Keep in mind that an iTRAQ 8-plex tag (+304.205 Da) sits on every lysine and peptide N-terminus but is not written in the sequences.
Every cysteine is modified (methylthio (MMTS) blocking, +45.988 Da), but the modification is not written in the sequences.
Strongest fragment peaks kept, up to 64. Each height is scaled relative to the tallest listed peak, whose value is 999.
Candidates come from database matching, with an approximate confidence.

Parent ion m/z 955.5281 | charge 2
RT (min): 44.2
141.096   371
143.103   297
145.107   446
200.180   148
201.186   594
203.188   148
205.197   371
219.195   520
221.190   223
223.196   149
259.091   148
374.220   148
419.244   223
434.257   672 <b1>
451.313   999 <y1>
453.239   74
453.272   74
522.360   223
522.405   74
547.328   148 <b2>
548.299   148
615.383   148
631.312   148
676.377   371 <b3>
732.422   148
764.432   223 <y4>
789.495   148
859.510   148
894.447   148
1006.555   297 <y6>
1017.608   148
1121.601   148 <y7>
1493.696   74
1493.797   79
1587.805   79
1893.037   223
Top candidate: EIEIDIEPTDK (0.99)
Formula: C70[13C]14H140N18[15N]2O29 | Calculated monoisotopic mass: 1909.0505 Da | Error: -4.7 ppm | Intensity explained: 33% | Bonds covered: 7 of 10 | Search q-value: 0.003 | Protein: Ubiquitin-like protein NEDD8 (NEDD8, Q15843) | Protein positions: 12-22 | Taxon: Homo sapiens | Observed mass: 1909.042 Da | Residues the ladder does not order: I6-E7, P8-D10

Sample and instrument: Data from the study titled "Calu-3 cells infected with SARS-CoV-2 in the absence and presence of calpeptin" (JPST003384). Source organism: Homo sapiens. Sample conditions: strain: Calu-3; material: cells. Digest: trypsin. Data were collected on TripleTOF 5600.